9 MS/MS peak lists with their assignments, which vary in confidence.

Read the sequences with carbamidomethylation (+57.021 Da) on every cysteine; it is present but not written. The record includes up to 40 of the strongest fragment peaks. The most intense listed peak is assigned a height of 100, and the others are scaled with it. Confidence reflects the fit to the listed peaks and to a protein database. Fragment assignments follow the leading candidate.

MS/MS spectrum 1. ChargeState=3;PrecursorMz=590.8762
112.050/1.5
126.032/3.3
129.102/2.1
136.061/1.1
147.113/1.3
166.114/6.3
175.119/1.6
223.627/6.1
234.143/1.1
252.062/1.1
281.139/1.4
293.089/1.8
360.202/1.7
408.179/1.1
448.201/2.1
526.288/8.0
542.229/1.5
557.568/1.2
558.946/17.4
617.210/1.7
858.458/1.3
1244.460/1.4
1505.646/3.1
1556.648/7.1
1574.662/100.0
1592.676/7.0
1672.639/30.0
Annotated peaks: 175.12: y1 +R; 166.11: y2^2+ +R; 223.63: y3^2+ +D; 281.14: y4^2+ +D; 1505.65: y11-98; 293.09: b4-17^2+
Proposed sequence: S(ph)YDRDS(ph)YYDDRR, 0.35; or S(ph)YDRDSY(ph)YDDRR, 0.10; or S(ph)YDRDSYY(ph)DDRR, 0.10; or S(ph)Y(ph)DRDSYYDDRR, 0.10; or another sequence or form, 0.35

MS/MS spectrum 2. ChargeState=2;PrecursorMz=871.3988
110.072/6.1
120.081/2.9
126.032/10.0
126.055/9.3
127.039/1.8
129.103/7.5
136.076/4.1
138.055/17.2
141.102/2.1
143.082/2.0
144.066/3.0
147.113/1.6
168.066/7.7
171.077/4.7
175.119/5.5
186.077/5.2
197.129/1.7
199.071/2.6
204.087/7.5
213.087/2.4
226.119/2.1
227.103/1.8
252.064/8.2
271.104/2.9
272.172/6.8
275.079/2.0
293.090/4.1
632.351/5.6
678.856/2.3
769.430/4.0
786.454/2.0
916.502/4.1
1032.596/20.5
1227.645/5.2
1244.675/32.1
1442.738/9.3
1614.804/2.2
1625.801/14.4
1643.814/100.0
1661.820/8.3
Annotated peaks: 175.12: y1 +R; 272.17: y2 +P; 786.45: y7; 1032.60: y9 +VF; 1244.68: y11 +PD; 769.43: y7-17; 916.50: y8-17; 1227.65: y11-17; 678.86: y12-17^2+; 1442.74: y13-98; 271.10: b3-98; 120.08: Imm-F
Proposed sequence: SNS(ph)EPDVFSASIRPR, 0.55; or S(ph)NSEPDVFSASIRPR, 0.45
Protein match: GDP/GTP exchange factor Sec2 N-terminal domain-containing protein (A0A913X510) | Protein's organism: Exaiptasia diaphana

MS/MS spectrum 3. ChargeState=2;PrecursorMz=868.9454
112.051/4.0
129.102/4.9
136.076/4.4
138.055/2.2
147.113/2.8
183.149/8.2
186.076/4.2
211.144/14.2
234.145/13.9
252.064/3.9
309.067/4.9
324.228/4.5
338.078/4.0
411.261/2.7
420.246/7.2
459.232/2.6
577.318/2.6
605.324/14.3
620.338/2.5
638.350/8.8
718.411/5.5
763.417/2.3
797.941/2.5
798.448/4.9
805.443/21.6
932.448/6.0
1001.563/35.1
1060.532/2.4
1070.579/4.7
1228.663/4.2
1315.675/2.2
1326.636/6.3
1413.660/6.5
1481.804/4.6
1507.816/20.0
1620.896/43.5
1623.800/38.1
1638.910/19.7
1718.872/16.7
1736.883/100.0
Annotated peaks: 147.11: y1 +K; 234.15: y2 +S; 420.25: y4 +SV; 605.32: y6 +GQ; 718.41: y7 +L; 805.44: y8 +S; 1001.56: y10 +PV; 1326.64: y13 +GTS(ph); 1413.66: y14 +S; 1623.80: y16 +PL; 211.14: b2 +IP; 324.23: b3 +L; 411.26: b4 +S; 932.45: b9; 129.10: y1-18; 1070.58: y11-98; 1228.66: y13-98; 1315.68: y14-98; 763.42: y16-98^2+; 638.35: b7-98; 183.15: a2; 1736.88: parent
Proposed sequence: IPLSGTS(ph)PVSLGQSVSK, 0.90; or IPLSGT(ph)SPVSLGQSVSK, 0.05
Modifications: phosphorylation on S7 | Calculated mass: 1735.8757 Da | Precursor error: +0.3 ppm | Protein match: Epidermal growth factor receptor substrate 15-like 1 (A0A913WY62) | Protein's organism: Exaiptasia diaphana

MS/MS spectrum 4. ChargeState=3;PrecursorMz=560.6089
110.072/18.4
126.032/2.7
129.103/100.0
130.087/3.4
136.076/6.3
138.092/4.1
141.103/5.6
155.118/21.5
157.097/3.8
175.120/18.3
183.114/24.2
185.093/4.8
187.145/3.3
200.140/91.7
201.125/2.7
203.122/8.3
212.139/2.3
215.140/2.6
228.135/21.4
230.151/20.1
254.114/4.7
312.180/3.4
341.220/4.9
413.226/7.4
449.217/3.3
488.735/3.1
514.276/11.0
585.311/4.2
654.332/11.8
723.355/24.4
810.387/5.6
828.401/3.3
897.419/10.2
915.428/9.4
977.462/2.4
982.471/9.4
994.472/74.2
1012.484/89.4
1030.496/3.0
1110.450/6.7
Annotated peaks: 175.12: y1 +R; 312.18: y2 +H; 413.23: y3 +T; 514.28: y4 +T; 585.31: y5 +A; 1110.45: y10; 228.14: b2 +NL; 341.22: b3 +L; 654.33: y6-98; 828.40: y8-98; 915.43: y9-98; 1012.48: y10-98; 200.14: a2; 157.10: internal PS-28; 185.09: internal PS; 187.15: internal LT-28; 212.14: internal TK-18; 215.14: internal LT; 230.15: internal TK; 110.07: Imm-H
Proposed sequence: NLLTKPSSSS(ph)ATTHR, 0.70; or NLLTKPSSS(ph)SATTHR, 0.15; or NLLTKPSS(ph)SSATTHR, 0.10
Protein match: AAA+ ATPase domain-containing protein (A0A913WVA2) | Protein's organism: Exaiptasia diaphana

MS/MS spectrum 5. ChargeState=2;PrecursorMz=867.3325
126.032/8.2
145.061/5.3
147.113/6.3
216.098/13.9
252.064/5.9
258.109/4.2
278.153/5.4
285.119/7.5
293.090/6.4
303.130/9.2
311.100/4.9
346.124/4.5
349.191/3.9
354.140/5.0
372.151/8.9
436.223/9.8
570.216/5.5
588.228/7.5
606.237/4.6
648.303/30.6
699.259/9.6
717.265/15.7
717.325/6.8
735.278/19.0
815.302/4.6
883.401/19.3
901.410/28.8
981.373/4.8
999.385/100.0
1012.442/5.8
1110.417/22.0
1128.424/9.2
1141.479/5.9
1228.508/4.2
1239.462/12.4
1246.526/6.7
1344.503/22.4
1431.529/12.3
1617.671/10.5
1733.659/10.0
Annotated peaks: 147.11: y1 +K; 278.15: y2 +M; 349.19: y3 +A; 436.22: y4 +S; 648.30: y6 +PD; 815.30: y7 +S(ph); 999.39: y9 +PS; 1128.42: y10 +E; 1344.50: y12 +SE; 1431.53: y13 +S; 145.06: b2 +SG; 216.10: b3 +A; 303.13: b4 +S; 606.24: b7 +SSE; 735.28: b8 +E; 717.33: y7-98; 901.41: y9-98; 981.37: y9-18; 1110.42: y10-18; 1239.46: y11-18; 1246.53: y12-98; 285.12: b4-18; 372.15: b5-18; 588.23: b7-18; 717.27: b8-18; 1733.66: parent; 346.12: internal SEE
Proposed sequence: SGASSSEEPSS(ph)PDSAMK, 0.99
Modifications: phosphorylation on S11 | Calculated mass: 1732.6499 Da | Precursor error: +0.3 ppm | Protein match: SWI/SNF complex subunit SMARCC2 (A0A913YAN3) | Protein's organism: Exaiptasia diaphana

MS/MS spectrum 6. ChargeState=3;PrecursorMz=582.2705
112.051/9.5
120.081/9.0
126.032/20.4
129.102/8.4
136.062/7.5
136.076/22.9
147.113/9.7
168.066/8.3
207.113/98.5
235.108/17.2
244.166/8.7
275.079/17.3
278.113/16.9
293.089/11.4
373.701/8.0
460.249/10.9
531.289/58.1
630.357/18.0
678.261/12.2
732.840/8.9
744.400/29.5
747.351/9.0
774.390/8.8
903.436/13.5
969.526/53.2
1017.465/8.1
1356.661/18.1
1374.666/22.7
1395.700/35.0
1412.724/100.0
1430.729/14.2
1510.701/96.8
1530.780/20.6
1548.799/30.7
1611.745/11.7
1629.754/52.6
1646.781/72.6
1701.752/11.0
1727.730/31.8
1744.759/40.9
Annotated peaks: 147.11: y1 +K; 460.25: y4 +NQA; 531.29: y5 +A; 630.36: y6 +V; 744.40: y7 +N; 1510.70: y14; 235.11: b2 +SF; 129.10: y1-18; 1412.72: y14-98; 774.39: b8-98; 903.44: b9-98; 207.11: a2; 120.08: Imm-F
Proposed sequence: SFGSRGS(ph)LENVANQAK, 0.55; or SFGS(ph)RGSLENVANQAK, 0.30; or another sequence or form, 0.15
Protein match: Dynactin subunit 1 (A0A913XQ75) | Protein's organism: Exaiptasia diaphana

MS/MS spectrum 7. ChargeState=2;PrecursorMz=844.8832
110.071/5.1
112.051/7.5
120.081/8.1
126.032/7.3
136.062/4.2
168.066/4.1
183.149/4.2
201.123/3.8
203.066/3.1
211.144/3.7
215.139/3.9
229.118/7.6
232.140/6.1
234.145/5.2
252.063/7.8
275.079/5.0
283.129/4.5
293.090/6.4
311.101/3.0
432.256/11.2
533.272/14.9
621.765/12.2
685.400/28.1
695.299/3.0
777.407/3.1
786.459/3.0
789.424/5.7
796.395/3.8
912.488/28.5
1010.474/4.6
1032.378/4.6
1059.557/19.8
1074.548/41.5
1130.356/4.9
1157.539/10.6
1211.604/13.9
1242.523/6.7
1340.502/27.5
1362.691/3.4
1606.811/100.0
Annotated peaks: 232.14: y2 +GR; 432.26: y4 +TV; 685.40: y7 +PGV; 1010.47: y10 +GS(ph)T; 1157.54: y11 +F; 229.12: b2 +VE; 912.49: y10-98; 1059.56: y11-98; 201.12: a2; 120.08: Imm-F
Proposed sequence: VESSEFGS(ph)TPGVTVGR, 0.65; or VESSEFGST(ph)PGVTVGR, 0.25
Protein match: Ubiquitin-like domain-containing protein (A0A913XP77) | Protein's organism: Exaiptasia diaphana

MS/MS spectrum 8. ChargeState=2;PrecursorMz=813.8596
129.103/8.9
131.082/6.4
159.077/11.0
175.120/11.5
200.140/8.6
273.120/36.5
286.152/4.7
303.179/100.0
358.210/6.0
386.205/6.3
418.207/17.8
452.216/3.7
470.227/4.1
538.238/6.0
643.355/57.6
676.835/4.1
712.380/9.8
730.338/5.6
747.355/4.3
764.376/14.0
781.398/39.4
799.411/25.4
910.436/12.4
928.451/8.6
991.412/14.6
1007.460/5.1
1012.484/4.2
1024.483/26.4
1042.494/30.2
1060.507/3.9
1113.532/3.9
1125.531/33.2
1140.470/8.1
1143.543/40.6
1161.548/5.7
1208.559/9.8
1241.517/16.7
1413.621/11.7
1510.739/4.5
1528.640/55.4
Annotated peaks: 175.12: y1 +R; 303.18: y2 +Q; 418.21: y3 +D; 643.36: y5 +PK; 1140.47: y9; 1241.52: y10 +T; 159.08: b2 +SA; 273.12: b3 +N; 386.21: b4 +L; 730.34: b7 +TNE; 286.15: y2-17; 712.38: y6-98; 799.41: y7-98; 928.45: y8-98; 1042.49: y9-98; 1143.54: y10-98; 470.23: b5-17; 131.08: a2; 358.21: a4
Proposed sequence: SANLTNESS(ph)PKDQR, 0.95
Modifications: phosphorylation on S9 | Calculated mass: 1625.7046 Da | Precursor error: +0.0 ppm | Protein match: PDZ domain-containing protein (A0A913YCV7) | Protein's organism: Exaiptasia diaphana

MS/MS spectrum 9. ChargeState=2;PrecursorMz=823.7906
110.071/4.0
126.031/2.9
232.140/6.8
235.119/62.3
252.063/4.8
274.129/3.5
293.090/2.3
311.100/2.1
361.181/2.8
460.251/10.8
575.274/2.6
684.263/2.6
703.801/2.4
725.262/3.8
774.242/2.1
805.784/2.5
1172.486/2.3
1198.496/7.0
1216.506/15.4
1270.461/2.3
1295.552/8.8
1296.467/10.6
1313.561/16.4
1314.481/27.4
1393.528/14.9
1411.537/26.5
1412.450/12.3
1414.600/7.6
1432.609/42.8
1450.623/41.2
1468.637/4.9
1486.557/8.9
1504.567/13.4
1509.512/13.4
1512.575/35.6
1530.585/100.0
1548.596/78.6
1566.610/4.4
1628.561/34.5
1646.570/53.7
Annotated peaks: 232.14: y2 +GR; 361.18: y3 +E; 460.25: y4 +V; 575.27: y5 +D; 1412.45: y12; 1509.51: y13 +P; 235.12: b2 +HP; 1314.48: y12-98; 1411.54: y13-98; 274.13: b3-18; 1646.57: parent; 110.07: Imm-H
Proposed sequence: HPGS(ph)ES(ph)ETSDVEGR, 0.30; or HPGSES(ph)ETS(ph)DVEGR, 0.20; or HPGS(ph)ESETS(ph)DVEGR, 0.20; or HPGS(ph)ESET(ph)SDVEGR, 0.10; or another sequence or form, 0.20

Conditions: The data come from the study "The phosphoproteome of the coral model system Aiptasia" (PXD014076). The sample material stems from Exaiptasia diaphana. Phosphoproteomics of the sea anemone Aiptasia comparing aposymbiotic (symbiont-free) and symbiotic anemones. The peptides result from digestion with trypsin. Processing: isotope clusters collapsed and converted to charge 1; other peaks left as measured.